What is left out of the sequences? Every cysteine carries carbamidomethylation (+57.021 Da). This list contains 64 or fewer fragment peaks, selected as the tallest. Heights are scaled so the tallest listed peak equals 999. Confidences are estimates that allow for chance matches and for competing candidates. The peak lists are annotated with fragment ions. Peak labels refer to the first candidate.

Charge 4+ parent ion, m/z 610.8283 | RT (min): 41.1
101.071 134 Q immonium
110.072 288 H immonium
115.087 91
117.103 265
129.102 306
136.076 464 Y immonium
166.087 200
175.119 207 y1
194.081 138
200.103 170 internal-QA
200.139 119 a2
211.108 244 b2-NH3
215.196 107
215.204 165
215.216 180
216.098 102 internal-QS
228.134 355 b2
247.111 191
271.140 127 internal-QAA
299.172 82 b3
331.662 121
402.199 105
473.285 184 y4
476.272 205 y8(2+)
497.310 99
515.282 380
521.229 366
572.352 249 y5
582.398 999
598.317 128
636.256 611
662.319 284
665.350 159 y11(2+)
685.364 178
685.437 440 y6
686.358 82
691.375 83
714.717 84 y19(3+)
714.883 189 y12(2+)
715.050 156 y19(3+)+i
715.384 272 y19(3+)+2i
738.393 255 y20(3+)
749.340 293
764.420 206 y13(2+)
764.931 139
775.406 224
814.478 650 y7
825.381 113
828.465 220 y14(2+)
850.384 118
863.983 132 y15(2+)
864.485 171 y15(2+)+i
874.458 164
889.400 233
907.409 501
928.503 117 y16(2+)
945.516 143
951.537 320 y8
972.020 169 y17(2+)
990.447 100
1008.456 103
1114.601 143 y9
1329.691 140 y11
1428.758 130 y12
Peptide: VQAAQSEAKVVSQYHELVVQAR - 99%
Molecular formula: C106H174N32O34
Backbone bonds with an ion: 16 of 21
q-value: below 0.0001
Protein's organism: Homo sapiens
Measured neutral mass: 2439.284 Da
Further peaks fit a co-eluting peptide: KGTDIM[+15.9949]YTGTLDCWR (3+, m/z 611.61): b4 402.199, b5 515.282, y3 521.229, y4 636.256, b6 662.319, y5 749.340, b7 825.381, y6 850.384, y7 907.409, y8 1008.456

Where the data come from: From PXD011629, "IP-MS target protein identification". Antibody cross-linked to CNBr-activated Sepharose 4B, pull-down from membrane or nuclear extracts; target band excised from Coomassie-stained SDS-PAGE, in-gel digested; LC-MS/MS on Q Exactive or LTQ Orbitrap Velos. Proteolysis: trypsin. Fragmentation: HCD.